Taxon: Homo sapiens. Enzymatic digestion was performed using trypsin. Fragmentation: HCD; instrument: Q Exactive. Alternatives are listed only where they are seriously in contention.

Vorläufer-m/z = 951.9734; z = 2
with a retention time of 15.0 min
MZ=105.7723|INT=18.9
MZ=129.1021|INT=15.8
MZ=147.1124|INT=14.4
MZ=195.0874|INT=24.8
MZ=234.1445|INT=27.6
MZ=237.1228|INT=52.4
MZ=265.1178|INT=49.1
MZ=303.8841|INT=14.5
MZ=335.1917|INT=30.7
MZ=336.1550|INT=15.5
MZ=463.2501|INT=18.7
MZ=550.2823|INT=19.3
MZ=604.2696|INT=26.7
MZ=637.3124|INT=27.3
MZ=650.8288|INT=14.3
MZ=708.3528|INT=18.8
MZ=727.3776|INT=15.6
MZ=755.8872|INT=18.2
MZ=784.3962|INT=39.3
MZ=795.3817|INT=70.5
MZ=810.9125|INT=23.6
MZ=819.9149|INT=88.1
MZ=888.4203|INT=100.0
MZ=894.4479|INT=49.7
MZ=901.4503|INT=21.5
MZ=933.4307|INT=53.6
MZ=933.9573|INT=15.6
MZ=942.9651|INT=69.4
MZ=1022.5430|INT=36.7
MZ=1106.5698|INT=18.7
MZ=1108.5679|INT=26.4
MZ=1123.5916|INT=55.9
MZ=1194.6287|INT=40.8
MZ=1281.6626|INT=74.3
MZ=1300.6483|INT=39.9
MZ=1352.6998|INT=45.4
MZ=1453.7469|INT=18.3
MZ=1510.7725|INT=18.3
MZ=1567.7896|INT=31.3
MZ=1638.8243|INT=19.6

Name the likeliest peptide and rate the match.
TYAGGTASATKVSASSGATSK (0.99)

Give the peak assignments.
129.10 y1-H2O
147.11 y1
234.14 y2
237.12 a2
265.12 b2
335.19 y3
336.16 b3
463.25 y5
550.28 y6
604.27 b7-H2O
637.31 y7
708.35 y8
727.38 y16^2
755.89 y17^2
784.40 y18^2
795.38 y9
810.91 y19-H2O^2
819.91 y19^2
894.45 y10
901.45 y20^2
942.97 parent-H2O^2
1022.54 y11
1106.57 y12-NH3
1108.57 b12
1123.59 y12
1194.63 y13
1281.66 y14
1352.70 y15
1453.75 y16
1510.77 y17
1567.79 y18
1638.82 y19